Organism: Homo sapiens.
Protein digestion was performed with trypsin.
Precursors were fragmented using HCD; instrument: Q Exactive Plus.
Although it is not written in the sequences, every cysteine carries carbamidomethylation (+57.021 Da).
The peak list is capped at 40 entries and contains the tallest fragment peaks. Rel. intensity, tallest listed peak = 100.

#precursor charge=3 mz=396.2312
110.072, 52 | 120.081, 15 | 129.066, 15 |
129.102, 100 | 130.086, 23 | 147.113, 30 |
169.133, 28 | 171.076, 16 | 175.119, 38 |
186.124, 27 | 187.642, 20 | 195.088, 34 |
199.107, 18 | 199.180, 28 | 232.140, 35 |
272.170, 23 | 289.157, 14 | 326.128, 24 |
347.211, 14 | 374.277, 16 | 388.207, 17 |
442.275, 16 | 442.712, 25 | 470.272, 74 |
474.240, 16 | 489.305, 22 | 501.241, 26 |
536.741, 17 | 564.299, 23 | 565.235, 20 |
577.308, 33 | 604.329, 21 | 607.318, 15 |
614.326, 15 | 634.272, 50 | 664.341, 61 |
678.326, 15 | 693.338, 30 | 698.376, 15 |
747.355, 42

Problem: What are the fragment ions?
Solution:
y1 147.113
y3 374.277
y3++ 187.642
y4 489.305
y5 604.329
b4 470.272
b6 698.376
y1-H2O 129.102
y1-NH3 130.086
a4 442.275

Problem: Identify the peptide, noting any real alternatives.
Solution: LRAEIDN(+0.98)VKK (prob. 99%)

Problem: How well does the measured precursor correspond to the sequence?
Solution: The m/z calculates to 396.2312, so the error is 0.0 ppm.

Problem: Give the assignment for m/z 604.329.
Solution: That peak, m/z 604.329, is y5: the last 5 residues (DNVKK), charge 1+.

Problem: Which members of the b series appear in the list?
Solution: b4 and b6.

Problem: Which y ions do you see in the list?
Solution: y1, y3, y4 and y5.